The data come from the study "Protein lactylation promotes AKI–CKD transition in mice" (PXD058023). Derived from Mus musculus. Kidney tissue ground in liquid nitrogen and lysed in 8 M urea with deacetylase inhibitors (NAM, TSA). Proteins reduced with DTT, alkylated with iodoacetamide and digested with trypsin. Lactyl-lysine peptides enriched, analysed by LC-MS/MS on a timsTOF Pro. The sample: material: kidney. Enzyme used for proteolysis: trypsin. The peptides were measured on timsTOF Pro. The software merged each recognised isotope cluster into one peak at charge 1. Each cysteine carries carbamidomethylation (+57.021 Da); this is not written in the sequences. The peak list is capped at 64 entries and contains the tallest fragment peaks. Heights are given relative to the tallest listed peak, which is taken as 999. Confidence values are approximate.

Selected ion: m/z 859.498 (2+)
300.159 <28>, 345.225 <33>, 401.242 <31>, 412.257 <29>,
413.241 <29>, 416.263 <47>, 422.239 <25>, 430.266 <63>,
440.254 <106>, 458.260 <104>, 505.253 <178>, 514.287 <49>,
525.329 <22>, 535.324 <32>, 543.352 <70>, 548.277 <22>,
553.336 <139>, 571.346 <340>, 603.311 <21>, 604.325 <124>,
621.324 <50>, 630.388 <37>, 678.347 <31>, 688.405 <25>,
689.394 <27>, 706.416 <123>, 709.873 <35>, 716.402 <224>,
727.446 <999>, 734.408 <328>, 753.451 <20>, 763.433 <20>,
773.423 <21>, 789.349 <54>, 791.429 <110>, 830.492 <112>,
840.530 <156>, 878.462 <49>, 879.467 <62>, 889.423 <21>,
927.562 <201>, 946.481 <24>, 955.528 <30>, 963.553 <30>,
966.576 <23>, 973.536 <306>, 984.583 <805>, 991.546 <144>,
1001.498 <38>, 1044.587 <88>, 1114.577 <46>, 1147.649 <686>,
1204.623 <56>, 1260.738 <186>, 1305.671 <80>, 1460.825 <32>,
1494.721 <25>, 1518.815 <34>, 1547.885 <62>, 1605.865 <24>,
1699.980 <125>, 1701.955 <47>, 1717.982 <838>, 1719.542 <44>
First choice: GLSSLLYGSIPK(+86.04)AAVR (90%)
Molecular formula: C78H132N20O23; Theoretical neutral mass: 1716.9774 Da; Share of listed intensity explained: 79%; Bond coverage: 10 of 15; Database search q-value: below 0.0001; Protein match: Tricarboxylate transport protein, mitochondrial (Slc25a1, Q8JZU2); Measured neutral mass: 1716.981 Da
Fragment matches: 345.225 y3+ | 401.242 int LSSL | 416.263 y4+ | 430.266 a5+ | 440.254 b5-H2O+ | 458.260 b5+ | 543.352 a6+ | 553.336 b6-H2O+ | 571.346 b6+ | 630.388 y5+ | 706.416 a7+ | 716.402 b7-H2O+ | 727.446 y6+ | 734.408 b7+ | 763.433 b15-H2O++ | 773.423 b8-H2O+ | 791.429 b8+ | 840.530 y7+ | 878.462 b9+ | 927.562 y8+ | 963.553 a10+ | 966.576 y9-H2O+ | 973.536 b10-H2O+ | 984.583 y9+ | 991.546 b10+ | 1147.649 y10+ | 1260.738 y11+ | 1547.885 y14+ | 1717.982 p+